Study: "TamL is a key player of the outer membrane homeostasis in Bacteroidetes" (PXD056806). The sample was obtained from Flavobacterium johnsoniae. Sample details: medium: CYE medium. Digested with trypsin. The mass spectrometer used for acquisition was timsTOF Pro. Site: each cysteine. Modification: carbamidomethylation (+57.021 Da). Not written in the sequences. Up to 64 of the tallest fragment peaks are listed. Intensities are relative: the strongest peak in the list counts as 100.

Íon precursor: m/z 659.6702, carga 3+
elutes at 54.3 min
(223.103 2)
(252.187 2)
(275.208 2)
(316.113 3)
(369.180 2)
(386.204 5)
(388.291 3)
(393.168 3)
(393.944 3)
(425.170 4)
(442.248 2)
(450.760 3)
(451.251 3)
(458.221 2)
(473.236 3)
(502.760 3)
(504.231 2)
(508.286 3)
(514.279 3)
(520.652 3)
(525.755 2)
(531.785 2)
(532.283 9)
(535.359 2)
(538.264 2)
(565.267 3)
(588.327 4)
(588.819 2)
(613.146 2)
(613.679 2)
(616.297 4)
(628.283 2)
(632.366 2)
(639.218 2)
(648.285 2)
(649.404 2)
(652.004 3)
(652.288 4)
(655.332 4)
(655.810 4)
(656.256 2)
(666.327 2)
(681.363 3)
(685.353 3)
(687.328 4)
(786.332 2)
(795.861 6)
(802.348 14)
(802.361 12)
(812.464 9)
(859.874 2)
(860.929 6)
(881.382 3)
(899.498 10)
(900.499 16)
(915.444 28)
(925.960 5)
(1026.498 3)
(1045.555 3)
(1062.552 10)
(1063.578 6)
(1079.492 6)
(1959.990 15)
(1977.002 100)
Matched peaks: y2 (275.208), y3 (388.291), y4 (535.359), y5 (649.404), y6 (812.464), y7 (899.498), y8 (1062.552), y8 2+ (531.785), y9 2+ (588.327), y11 2+ (681.363), y14 2+ (860.929), b3 (386.204), b5 (616.297), b6 (687.328), b7 (802.361), b8 (915.444), b8 2+ (458.221), y5-NH3 (632.366), y8-NH3 (1045.555), b3-NH3 (369.180), b7-NH3 2+ (393.168), b11-H2O 2+ (655.810), precursor (1977.002), int EAD (316.113), int YNFL (538.264)
Best candidate: KQETEADLYSYNFLKK
Estimated confidence: very strong
Monoisotopic mass: 1975.9891 Da
Precursor mass error: -0.2 ppm
Share of listed intensity explained: 59%
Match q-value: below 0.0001
From protein: Putative metalloprotease (SAMN05444388_103210, A0A1M5KTU8)
Position in protein: 189-204
Species: Flavobacterium johnsoniae
Stretches of unproven order: K1-Q2, T4-E5